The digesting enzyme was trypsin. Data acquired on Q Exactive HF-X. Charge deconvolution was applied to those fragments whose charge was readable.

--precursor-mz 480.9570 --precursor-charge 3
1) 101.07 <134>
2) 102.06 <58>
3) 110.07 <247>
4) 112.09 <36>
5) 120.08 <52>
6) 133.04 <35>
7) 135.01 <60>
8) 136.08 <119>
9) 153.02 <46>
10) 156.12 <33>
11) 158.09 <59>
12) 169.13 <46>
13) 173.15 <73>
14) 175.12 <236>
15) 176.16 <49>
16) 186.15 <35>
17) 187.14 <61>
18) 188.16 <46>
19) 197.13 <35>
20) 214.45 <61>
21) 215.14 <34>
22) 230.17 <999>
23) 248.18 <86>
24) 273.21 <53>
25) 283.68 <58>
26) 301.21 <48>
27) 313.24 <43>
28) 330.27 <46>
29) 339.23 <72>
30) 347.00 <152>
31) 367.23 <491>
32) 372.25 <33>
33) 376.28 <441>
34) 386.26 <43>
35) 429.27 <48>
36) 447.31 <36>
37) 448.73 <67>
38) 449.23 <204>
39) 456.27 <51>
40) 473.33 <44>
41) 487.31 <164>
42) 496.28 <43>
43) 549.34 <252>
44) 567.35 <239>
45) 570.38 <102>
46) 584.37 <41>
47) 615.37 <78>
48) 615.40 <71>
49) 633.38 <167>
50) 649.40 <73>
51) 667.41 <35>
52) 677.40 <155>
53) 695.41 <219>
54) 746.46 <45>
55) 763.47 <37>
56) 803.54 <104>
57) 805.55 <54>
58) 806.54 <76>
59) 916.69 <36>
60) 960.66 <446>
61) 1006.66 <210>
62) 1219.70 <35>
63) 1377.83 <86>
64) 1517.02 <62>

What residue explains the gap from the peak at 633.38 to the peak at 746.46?
The two peaks differ by 113.08; this matches leucine or isoleucine (L/I), residue mass 113.08.

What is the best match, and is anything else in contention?
1. [TMT6plex]-HISQLEQK[TMT6plex] - very high, 99%

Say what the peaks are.
376.28 [y1+], 633.38 [y3+], 746.46 [y4+], 367.23 [b1+], 567.35 [b3+], 695.41 [b4+], 487.31 [y2-NH3+], 615.37 [y3-H2O+], 549.34 [b3-H2O+], 677.40 [b4-H2O+], 339.23 [a1+], 667.41 [a4+], 101.07 [Imm-Q], 102.06 [Imm-E], 110.07 [Imm-H], 230.17 [cleaved tag]

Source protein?
Centrosomal protein of 85 kDa (CEP85, Q6P2H3), residues 350 to 357.

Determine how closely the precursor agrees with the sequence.
Calculated m/z 480.9573 implies an error of -0.7 ppm.

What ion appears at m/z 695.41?
Peak at m/z 695.41, assigned b4+: the first 4 residues (HISQ), charge 1+.